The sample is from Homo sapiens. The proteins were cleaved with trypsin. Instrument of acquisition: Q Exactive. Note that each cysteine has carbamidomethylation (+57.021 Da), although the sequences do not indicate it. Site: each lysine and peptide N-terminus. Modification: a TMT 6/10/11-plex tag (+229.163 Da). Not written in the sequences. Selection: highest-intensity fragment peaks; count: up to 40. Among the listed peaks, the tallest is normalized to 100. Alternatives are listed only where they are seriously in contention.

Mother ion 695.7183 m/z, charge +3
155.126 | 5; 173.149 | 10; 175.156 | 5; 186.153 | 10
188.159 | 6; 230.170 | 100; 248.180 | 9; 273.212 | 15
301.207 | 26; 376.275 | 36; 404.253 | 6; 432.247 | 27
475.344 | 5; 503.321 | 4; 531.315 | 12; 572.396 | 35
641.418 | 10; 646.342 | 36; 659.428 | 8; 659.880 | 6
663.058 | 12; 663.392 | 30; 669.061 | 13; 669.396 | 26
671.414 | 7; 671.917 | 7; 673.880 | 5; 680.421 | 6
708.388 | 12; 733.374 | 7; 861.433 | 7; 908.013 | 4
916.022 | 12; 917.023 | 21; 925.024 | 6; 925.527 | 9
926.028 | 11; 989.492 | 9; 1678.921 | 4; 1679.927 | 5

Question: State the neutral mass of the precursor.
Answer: 2084.133 Da, where the mass equals 3 times (m/z − 1.00728).

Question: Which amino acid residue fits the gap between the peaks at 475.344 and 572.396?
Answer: A residue mass of 97.053, that of proline (P), matches the observed gap of 97.052.

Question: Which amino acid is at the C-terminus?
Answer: K (lysine).

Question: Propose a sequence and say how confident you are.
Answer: AMVDSQQKS(ph)PVK (prob. 99%)

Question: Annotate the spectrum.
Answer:
230.170 whole tag
273.212 a1
301.207 b1
376.275 y1
404.253 a2
432.247 b2
475.344 y2
503.321 a3
531.315 b3
572.396 y3
641.418 y4-H3PO4
646.342 b4
663.058 parent-H3PO4 3+
671.414 y8-H3PO4 2+
671.917 y8-H3PO4 2+ isotope
673.880 b8 2+
708.388 b9-H3PO4 2+
733.374 b5
861.433 b6
989.492 b7

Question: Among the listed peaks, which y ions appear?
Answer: y1, y2 and y3.

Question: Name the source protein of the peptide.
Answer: Dystonin (DST, Q03001), residues 1374 to 1385.

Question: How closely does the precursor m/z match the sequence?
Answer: Theoretical m/z = 695.7176, thus error = +1.0 ppm.